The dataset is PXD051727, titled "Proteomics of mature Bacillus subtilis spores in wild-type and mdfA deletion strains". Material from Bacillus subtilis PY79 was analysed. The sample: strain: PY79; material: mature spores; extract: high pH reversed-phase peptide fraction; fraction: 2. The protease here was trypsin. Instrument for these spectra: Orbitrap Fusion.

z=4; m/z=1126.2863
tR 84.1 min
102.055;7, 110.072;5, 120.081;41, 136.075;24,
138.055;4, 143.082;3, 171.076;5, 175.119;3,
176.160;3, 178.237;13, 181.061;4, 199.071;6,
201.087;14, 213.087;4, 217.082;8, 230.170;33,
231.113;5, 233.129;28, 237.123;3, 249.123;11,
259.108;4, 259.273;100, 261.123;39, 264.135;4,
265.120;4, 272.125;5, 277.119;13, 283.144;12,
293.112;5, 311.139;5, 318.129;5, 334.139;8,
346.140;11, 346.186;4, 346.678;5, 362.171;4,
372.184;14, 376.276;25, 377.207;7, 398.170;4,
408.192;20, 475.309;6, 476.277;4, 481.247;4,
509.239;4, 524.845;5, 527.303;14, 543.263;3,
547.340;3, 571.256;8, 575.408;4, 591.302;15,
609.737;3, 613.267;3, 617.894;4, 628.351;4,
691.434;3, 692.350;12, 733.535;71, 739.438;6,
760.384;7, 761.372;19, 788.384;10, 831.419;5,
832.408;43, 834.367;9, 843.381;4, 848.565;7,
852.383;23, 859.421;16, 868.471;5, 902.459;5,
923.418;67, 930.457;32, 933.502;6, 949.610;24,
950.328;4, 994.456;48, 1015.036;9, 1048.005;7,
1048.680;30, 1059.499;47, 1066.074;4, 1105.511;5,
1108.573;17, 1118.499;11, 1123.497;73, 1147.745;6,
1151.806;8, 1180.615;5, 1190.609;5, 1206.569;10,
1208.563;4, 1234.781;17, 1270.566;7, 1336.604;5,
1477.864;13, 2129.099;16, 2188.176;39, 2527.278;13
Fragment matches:
- y1 +K[+229.1629], 376.276
- y2 +K[+229.1629], 733.535
- y3 +D, 848.565
- y4 +T, 949.610
- y4(2+), 475.309
- y5 +V, 1048.680
- y5(2+), 524.845
- y6 +V, 1147.745
- y7 +S, 1234.781
- y7(2+), 617.894
- y9 +NE, 1477.864
- y9(2+), 739.438
- y11(2+) +EE, 868.471
- y14 +TYE, 2129.099
- y15(2+) +S, 1108.573
- b1 +[+229.1629]-M[+15.9949], 377.207
- b2 +V, 476.277
- b3 +D, 591.302
- b4 +T, 692.350
- b5 +C[+57.0215], 852.383
- b6 +A, 923.418
- b7 +A, 994.456
- b8 +E, 1123.497
- b9 +F, 1270.566
- b3-CH4SO, 527.303
- b4-CH4SO, 628.351
- b5-CH4SO, 788.384
- b5-H2O, 834.367
- b6-CH4SO, 859.421
- b7-CH4SO, 930.457
- b8-CH4SO, 1059.499
- b9-CH4SO, 1206.569
- internal AA, 143.082
- internal DT-H2O, 199.071
- internal AE, 201.087
- internal DT, 217.082
- internal PY-CO, 233.129
- internal TY-CO, 237.123
- internal EF-CO, 249.123
- internal EF-H2O, 259.108
- internal PY, 261.123
- internal TY, 265.120
- internal AAE, 272.125
- internal EF, 277.119
- internal YF-CO, 283.144
- internal YE, 293.112
- internal YF, 311.139
- internal SET, 318.129
- internal TPY, 362.171
- internal FYS, 398.170
- internal PYF, 408.192
- internal TPYF, 509.239
- internal PYFY, 571.256
- immonium E, 102.055
- immonium F, 120.081
- immonium Y, 136.075
- intact tag, 230.170
Best match: [+229.1629]-M[+15.9949]VDTC[+57.0215]AAEFESETPYFYSTYEEENESVVTDK[+229.1629]K[+229.1629] (99%)
Mods: a TMT 6/10/11-plex tag on the N-terminus, oxidation on M1, carbamidomethylation on C5, a TMT 6/10/11-plex tag on K31 and a TMT 6/10/11-plex tag on K32
Monoisotopic mass: 4501.0961 Da
Error: +4.4 ppm
Explained intensity: 70%
Cleavages seen: 20 of 31
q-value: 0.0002
Protein match: Carbamoyl phosphate synthase pyrimidine-specific large chain (pyrAB, P25994)
Observed mass: 4501.116 Da
Residues the ladder does not order: E10-Y17, T19-E21, N24-E25